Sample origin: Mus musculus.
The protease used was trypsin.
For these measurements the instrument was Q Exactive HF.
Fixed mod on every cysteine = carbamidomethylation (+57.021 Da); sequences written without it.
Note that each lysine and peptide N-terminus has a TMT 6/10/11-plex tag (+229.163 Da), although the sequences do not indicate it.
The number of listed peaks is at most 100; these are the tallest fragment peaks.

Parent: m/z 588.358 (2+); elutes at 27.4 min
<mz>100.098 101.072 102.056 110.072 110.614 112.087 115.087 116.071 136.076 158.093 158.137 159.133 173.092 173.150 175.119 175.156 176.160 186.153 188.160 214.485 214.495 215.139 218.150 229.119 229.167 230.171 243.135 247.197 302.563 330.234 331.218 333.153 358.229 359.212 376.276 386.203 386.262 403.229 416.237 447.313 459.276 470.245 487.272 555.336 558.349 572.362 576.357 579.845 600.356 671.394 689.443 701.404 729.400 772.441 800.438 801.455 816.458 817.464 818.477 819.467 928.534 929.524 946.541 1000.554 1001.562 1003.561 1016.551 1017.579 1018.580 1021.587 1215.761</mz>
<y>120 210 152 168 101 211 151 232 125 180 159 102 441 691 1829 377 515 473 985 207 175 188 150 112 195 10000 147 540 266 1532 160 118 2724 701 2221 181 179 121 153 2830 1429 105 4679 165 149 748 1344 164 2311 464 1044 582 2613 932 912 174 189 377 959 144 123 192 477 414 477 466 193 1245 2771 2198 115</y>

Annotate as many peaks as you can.
ion	m/z
Imm-E	102.056
cleaved tag	230.171
a1	331.218
b1	359.212
y1	376.276
b2	416.237
y2	447.313
a3	459.276
b3	487.272
y3-H2O	558.349
a4	572.362
y3	576.357
prec-NH3 2+	579.845
b4	600.356
y4	689.443
a5	701.404
b5	729.400
a6	772.441
b6	800.438

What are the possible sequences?
EGALEAK (prob. 99%)